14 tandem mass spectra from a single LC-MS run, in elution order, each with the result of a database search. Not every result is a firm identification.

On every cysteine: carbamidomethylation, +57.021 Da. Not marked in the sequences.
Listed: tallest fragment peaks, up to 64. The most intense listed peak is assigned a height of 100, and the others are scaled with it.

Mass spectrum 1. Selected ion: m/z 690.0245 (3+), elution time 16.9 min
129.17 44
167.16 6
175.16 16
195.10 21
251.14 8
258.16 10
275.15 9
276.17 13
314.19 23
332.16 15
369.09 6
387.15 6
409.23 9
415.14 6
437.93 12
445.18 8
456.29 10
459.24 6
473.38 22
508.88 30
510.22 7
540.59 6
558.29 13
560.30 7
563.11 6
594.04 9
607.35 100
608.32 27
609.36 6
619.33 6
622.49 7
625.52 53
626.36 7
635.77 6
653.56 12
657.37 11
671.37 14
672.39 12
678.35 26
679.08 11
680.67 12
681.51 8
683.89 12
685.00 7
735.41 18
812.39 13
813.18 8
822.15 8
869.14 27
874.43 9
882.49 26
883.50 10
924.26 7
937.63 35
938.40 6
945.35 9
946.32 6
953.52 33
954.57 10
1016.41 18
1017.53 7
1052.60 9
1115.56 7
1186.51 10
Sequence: GHHLDQGEAAVAFKPTPHR
Confidence in the match: 99%
Alternative assignments: none found
Modifications: none | Elemental formula: C91H138N30O26 | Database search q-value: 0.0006
Fragment ions:
175.16 y1
195.10 b2
314.19 b3-18
332.16 b3
409.23 y3
437.93 b8^2
445.18 b4
473.38 b9^2
508.88 b10^2
510.22 y4
558.29 b11^2
560.30 b5
594.04 b12^2
607.35 y5
608.32 y5 isotope
625.52 y17^3
653.56 y12-18^2
671.37 b6-17 or y18^3
735.41 y6
812.39 y15^2
869.14 y16^2
874.43 b8
882.49 y7
883.50 y7 isotope
937.63 y17^2
945.35 b9
946.32 b9 isotope
953.52 y8
954.57 y8 isotope
1016.41 b10
1017.53 b10 isotope
1052.60 y9
1115.56 b11
1186.51 b12

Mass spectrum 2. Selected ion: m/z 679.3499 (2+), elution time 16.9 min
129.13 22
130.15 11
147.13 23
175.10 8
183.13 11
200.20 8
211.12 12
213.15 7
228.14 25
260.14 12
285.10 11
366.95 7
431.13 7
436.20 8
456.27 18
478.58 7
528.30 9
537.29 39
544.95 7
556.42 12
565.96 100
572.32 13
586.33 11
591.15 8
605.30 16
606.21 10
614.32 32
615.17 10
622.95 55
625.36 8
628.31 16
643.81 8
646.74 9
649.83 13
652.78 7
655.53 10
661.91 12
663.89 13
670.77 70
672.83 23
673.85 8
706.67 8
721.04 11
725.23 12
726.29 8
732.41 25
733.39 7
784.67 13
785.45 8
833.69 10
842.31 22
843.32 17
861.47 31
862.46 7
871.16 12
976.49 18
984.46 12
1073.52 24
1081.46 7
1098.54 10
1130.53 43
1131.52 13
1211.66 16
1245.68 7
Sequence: INGPDECGRVIK
Confidence in the match: 99%
Alternative assignments: none found
Modifications: only the fixed ones | Elemental formula: C56H96N18O19S | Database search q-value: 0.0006
Fragment ions:
129.13 y1-18
147.13 y1
200.20 a2
211.12 b2-17
228.14 b2
260.14 y2
285.10 b3
366.95 y6^2
431.13 y7^2
537.29 y9^2
565.96 y10^2
572.32 y5
622.95 y11^2
670.77 parent-18^2
732.41 y6
733.39 y6 isotope
861.47 y7
862.46 y7 isotope
976.49 y8
1073.52 y9
1081.46 b10-17
1098.54 b10
1130.53 y10
1131.52 y10 isotope
1211.66 b11

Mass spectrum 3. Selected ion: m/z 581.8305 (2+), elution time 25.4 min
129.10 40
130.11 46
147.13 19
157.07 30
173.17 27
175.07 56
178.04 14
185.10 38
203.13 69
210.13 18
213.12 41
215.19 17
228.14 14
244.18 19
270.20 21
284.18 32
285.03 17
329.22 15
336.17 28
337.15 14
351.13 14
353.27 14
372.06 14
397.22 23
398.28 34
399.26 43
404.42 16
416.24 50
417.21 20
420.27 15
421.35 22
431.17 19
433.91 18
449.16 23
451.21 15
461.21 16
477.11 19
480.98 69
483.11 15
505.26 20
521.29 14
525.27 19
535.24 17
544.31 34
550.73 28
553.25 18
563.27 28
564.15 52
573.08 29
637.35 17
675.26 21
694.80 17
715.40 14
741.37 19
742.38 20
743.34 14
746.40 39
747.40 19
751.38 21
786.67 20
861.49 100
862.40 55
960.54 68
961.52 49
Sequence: TTVDAMKLGVK
Confidence in the match: 99%
Alternative assignments: none found
Modifications: none | Elemental formula: C50H91N13O16S | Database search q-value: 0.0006
Fragment ions:
129.10 y1-18
130.11 y1-17
147.13 y1
175.07 a2
185.10 b2-18
203.13 b2
228.14 y2-18
284.18 b3-18
398.28 y4-18
399.26 b4-18 or y4-17
416.24 y4
417.21 b4
480.98 y9^2
544.31 y5
573.08 parent-18^2
675.26 y6
746.40 y7
861.49 y8
862.40 y8 isotope
960.54 y9
961.52 y9 isotope

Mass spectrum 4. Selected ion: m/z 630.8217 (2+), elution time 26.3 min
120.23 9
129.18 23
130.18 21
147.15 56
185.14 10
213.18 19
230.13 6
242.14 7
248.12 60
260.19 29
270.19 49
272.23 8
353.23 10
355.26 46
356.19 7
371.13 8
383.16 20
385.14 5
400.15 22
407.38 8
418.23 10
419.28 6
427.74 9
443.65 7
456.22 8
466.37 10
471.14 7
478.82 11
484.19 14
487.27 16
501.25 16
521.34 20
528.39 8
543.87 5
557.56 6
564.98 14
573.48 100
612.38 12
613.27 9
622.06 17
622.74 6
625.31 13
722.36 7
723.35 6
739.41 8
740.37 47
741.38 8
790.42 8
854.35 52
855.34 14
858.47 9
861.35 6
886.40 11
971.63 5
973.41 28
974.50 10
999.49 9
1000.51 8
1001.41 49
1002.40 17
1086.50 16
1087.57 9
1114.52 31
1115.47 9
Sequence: DQRAGPDNFLK
Confidence in the match: 99%
Alternative assignments: none found
Modifications: none | Elemental formula: C54H85N17O18 | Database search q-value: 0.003
Fragment ions:
129.18 y1-18
147.15 y1
242.14 y2-18
260.19 y2
383.16 b3-17
400.15 b3
407.38 y3
427.74 b8^2
471.14 b4
521.34 y4
528.39 b5
573.48 y10^2
622.06 parent-18^2
625.31 b6
722.36 b7-18
740.37 b7
741.38 b7 isotope
790.42 y7
854.35 b8
855.34 b8 isotope
861.35 y8
973.41 a9
999.49 y9-18
1001.41 b9
1002.40 b9 isotope
1086.50 a10
1114.52 b10
1115.47 b10 isotope

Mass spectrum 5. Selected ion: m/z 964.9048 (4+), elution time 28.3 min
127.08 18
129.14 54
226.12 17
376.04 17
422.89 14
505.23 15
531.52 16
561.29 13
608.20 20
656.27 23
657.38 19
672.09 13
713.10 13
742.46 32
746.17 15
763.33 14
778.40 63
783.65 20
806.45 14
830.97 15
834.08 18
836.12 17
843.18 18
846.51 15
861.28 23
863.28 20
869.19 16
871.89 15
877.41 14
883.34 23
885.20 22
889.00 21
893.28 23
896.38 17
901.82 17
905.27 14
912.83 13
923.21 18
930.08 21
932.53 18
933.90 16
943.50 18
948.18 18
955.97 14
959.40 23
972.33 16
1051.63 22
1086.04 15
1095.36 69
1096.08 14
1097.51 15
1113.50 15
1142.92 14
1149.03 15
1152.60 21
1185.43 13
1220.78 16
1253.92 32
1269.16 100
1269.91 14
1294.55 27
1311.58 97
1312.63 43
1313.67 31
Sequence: TKDCEECTCGQDAISCCNTAAIPTGYDTNKCQK
Confidence in the match: 45%
Alternative assignments: TKDCEECTCGQNAISCCNTAAIPTGYDTNKCQK at M+1 (confidence 45%)
Different peptides fit this precursor.
Fragment ions for the leading candidate:
129.14 y1-18
505.23 b4
656.27 y11^2
713.10 y12^2
746.17 b6-17
763.33 b6
778.40 y6
893.28 y7
905.27 b7-18
923.21 b7
1051.63 y18^2
1095.36 b18^2 or y19^2
1113.50 y9
1294.55 y11-17
1311.58 y11
1312.63 y11 isotope

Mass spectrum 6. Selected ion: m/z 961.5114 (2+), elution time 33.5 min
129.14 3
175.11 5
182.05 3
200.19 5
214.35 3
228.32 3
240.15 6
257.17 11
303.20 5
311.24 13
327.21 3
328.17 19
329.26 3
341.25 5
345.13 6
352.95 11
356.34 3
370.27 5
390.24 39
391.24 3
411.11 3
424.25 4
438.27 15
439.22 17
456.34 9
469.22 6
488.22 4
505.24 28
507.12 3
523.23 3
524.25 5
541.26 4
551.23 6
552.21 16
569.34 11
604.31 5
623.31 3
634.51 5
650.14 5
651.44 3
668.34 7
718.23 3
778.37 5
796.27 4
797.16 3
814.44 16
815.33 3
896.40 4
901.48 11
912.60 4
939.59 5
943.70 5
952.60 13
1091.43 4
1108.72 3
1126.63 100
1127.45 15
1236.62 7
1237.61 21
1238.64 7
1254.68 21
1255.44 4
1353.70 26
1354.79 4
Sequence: QAQQIVQPQSPLVDSQR
Confidence in the match: 99%
Alternative assignments: none found
Modifications: none | Elemental formula: C81H136N26O28 | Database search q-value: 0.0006
Fragment ions:
175.11 y1
182.05 b2-18
200.19 b2
303.20 y2
311.24 b3-17
328.17 b3
390.24 y3
391.24 y3 isotope
438.27 b4-18
439.22 b4-17
456.34 b4
488.22 y4-17
505.24 y4
541.26 a5
551.23 b5-18
552.21 b5-17
569.34 b5
604.31 y5
651.44 b6-17
668.34 b6
778.37 b7-18
814.44 y7
815.33 y7 isotope
901.48 y8
952.60 parent-18^2
1126.63 y10
1127.45 y10 isotope
1236.62 y11-18
1237.61 y11-17
1238.64 y11-17 isotope
1254.68 y11
1353.70 y12
1354.79 y12 isotope

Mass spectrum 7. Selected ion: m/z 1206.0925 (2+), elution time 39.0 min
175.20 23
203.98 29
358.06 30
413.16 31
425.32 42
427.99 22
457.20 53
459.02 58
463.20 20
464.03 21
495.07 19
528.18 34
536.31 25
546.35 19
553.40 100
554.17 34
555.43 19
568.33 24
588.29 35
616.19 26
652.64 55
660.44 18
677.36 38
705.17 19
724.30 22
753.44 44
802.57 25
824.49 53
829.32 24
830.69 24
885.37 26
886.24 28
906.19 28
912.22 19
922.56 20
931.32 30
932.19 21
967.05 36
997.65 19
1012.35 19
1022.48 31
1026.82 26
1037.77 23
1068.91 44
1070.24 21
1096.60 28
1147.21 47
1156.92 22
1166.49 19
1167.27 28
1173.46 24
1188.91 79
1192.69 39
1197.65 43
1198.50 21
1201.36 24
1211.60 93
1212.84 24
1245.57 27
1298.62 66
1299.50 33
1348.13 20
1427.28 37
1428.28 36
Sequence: VCGGTTFVYQSSSNVATVKYSR
Confidence in the match: 90%
Alternative assignments: none found
Modifications: only the fixed ones | Elemental formula: C104H163N29O35S | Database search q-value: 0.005
Fragment ions:
175.20 y1
425.32 y3
457.20 b5-18
536.31 y4-17
553.40 y4
652.64 y5
705.17 b7-18 or y13-18^2
753.44 y6
824.49 y7
1037.77 y9
1096.60 b10-17
1156.92 y21^2
1211.60 y11
1298.62 y12
1299.50 y12 isotope

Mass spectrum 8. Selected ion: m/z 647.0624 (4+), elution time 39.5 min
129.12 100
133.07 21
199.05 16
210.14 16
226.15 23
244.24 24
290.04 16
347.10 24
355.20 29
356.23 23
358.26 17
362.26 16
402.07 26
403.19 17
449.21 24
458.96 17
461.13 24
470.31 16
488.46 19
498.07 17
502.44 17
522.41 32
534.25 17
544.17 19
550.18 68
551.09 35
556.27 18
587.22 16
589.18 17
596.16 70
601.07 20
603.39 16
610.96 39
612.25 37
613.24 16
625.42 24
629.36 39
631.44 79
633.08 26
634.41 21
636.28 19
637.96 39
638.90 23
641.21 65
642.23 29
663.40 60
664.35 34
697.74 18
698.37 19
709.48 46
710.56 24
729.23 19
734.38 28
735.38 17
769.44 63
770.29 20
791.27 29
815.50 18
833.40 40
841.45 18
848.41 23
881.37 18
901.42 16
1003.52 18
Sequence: KPPRSNSLYFVQCCNAITCNR
Confidence in the match: 90%
Alternative assignments: none found
Modifications: only the fixed ones | Elemental formula: C108H173N35O33S3 | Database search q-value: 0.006
Fragment ions:
226.15 b2
449.21 y3
522.41 b9^2
550.18 y4
596.16 b10^2
663.40 y5
664.35 y5 isotope
698.37 y11^2
709.48 b12^2
734.38 y6
735.38 y6 isotope
848.41 y7

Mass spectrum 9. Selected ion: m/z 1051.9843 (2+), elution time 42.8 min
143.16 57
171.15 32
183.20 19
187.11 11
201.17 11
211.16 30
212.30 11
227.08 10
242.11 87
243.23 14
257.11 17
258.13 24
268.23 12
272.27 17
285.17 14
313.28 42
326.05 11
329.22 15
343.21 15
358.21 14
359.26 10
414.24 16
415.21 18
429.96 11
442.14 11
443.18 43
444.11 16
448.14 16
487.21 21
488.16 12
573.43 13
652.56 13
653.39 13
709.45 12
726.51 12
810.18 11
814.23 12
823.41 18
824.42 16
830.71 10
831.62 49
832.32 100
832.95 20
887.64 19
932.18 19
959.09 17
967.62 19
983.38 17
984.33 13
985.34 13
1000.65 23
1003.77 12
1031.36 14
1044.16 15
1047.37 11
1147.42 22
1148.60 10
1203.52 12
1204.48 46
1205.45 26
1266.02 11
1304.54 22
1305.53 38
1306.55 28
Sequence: GIAAEPLFTGYCNHEHRM
Confidence in the match: 99%
Alternative assignments: none found
Modifications: only the fixed ones | Elemental formula: C91H135N27O27S2 | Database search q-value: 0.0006 | Source protein: Beta-hexosaminidase subunit beta (HEXB, Q29548)
Fragment ions:
143.16 a2
171.15 b2
242.11 b3
285.17 a4
313.28 b4
414.24 a5
442.14 b5
443.18 y3
444.11 y3 isotope
709.45 y5
726.51 y11^2
823.41 y6
831.62 y13^2
983.38 y7
984.33 y7 isotope
1203.52 y9
1304.54 y10

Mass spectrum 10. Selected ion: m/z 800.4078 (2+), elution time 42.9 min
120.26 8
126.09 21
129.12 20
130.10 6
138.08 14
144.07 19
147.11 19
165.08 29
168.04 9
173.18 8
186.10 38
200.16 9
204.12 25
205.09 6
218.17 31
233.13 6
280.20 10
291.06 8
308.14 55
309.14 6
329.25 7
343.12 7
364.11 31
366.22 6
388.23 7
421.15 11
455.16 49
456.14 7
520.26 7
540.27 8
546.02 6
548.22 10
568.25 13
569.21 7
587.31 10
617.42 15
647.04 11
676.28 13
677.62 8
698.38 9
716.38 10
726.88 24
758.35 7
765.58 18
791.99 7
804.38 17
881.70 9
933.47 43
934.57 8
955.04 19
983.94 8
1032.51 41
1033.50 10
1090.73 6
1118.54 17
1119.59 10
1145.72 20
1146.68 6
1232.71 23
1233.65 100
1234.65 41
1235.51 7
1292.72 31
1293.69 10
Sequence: FCFLVEKQCAVAK
Confidence in the match: 99%
Alternative assignments: none found
Modifications: only the fixed ones | Elemental formula: C72H114N18O19S2 | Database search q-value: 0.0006
Fragment ions:
129.12 y1-18
147.11 y1
200.16 y2-18
218.17 y2
280.20 a2
291.06 b2-17
308.14 b2
388.23 y4
455.16 b3
456.14 b3 isotope
540.27 a4
548.22 y5
568.25 b4
569.21 b4 isotope
647.04 y11^2
676.28 y6
726.88 y12^2
804.38 y7
933.47 y8
934.57 y8 isotope
1032.51 y9
1033.50 y9 isotope
1145.72 y10
1146.68 y10 isotope
1292.72 y11
1293.69 y11 isotope

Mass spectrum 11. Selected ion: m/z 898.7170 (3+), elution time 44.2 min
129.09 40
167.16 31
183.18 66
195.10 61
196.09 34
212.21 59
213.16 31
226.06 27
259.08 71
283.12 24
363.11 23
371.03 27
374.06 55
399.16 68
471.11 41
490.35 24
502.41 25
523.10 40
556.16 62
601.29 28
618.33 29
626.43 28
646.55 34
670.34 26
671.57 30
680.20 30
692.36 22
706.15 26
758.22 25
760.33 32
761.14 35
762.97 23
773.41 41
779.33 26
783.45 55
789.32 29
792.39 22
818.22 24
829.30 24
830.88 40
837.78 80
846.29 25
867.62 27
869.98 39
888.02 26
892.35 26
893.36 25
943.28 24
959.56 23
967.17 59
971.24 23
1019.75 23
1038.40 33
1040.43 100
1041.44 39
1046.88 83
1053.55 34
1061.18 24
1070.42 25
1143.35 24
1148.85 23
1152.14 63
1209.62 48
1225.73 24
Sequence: EM(ox)DPICGTNGKSYANPCIFCSEK
Confidence in the match: 99%
Alternative assignments: none found
Modifications: oxidation on M2 | Elemental formula: C111H172N30O40S4 | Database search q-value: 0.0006
Fragment ions:
129.09 y1-18
259.08 b2-18 or y2-17
363.11 y3
374.06 b3-18
471.11 b4-18
523.10 y4
601.29 b11-18^2
670.34 y5
783.45 y6
830.88 y14^2
867.62 b16-18^2
888.02 y15^2
892.35 a8
943.28 y7
967.17 y17^2
1040.43 y8
1041.44 y8 isotope
1046.88 y18^2
1152.14 y20^2
1209.62 y21^2
1225.73 y10

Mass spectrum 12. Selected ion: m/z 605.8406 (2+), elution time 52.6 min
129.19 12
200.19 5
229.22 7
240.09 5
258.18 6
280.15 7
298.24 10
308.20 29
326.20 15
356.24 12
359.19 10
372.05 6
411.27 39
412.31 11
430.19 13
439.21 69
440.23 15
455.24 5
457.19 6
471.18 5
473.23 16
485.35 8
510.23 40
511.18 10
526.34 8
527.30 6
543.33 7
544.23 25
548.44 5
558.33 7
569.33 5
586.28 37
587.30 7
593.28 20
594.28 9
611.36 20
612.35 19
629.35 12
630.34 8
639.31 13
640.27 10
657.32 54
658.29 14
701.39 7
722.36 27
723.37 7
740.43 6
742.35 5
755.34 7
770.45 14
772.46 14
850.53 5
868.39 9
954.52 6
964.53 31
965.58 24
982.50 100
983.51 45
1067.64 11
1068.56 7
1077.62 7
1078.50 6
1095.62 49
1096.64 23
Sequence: (pyro)-QTIIATEKNIP
Confidence in the match: 99%
Alternative assignments: none found
Modifications: cyclisation to pyroglutamate on the N-terminus | Elemental formula: C54H91N13O18 | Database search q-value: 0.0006
Fragment ions:
229.22 y2
298.24 a3
308.20 b3-18
326.20 b3
411.27 a4
439.21 b4
440.23 b4 isotope
471.18 y4
510.23 b5
511.18 b5 isotope
593.28 b6-18
611.36 b6
701.39 y6
722.36 b7-18
740.43 b7
755.34 y7-17
772.46 y7
850.53 b8-18
868.39 b8
954.52 a9
964.53 b9-18
965.58 b9-18 isotope
982.50 b9
983.51 b9 isotope
1067.64 a10
1077.62 b10-18
1095.62 b10
1096.64 b10 isotope

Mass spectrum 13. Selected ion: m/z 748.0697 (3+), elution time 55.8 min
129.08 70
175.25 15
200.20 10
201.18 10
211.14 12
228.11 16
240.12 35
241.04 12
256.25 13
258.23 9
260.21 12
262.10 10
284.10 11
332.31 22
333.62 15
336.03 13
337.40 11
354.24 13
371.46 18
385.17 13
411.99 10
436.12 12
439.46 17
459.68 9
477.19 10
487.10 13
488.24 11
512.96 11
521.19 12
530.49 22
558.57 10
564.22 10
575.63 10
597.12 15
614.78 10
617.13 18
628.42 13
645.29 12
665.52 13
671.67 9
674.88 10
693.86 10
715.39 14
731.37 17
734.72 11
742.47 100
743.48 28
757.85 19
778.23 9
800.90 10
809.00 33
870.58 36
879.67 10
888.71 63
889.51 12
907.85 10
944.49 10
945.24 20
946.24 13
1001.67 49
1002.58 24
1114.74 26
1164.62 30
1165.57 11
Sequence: (pyro)-QKNLCTWTILMKPDQKVR
Confidence in the match: 99%
Alternative assignments: none found
Modifications: cyclisation to pyroglutamate on the N-terminus | Elemental formula: C99H164N28O27S2 | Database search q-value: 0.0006
Fragment ions:
175.25 y1
240.12 b2
256.25 y2-18
354.24 b3
530.49 y4
614.78 y10^2 or b15^3
628.42 y5-17
742.47 y6
743.48 y6 isotope
870.58 y7
888.71 y14^2
945.24 y15^2
1001.67 y8
1002.58 y8 isotope
1114.74 y9

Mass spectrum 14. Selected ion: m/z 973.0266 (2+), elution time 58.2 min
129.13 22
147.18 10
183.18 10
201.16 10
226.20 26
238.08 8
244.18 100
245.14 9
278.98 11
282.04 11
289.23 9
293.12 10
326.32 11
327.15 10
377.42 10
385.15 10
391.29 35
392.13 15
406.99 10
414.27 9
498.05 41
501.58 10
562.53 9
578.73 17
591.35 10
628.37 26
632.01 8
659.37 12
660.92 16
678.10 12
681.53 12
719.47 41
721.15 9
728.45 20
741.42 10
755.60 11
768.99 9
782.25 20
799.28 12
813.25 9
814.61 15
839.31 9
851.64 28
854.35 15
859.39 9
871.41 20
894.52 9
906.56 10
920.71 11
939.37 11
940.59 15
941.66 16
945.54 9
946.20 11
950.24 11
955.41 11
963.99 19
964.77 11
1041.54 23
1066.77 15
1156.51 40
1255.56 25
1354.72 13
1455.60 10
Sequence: ERVIPPEGYDVVTVFPK
Confidence in the match: 98%
Alternative assignments: none found
Modifications: none | Elemental formula: C91H141N21O26 | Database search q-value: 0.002
Fragment ions:
129.13 y1-18
147.18 y1
226.20 y2-18
244.18 y2
385.15 b3
391.29 y3
498.05 b4
591.35 y5
678.10 b12^2
719.47 b13-18^2
851.64 b15^2
963.99 parent-18^2
1041.54 b9
1156.51 b10
1255.56 b11
1354.72 b12
1455.60 b13

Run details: The specimen is from Sus scrofa domesticus. The sample: strain: Duroc; material: seminal plasma extracellular vesicles; method: nano-LC C18, Orbitrap Fusion Lumos, positive mode, data-dependent acquisition. Digested with trypsin. Fragmentation technique: HCD. Fragment tolerance: 0.5 m/z.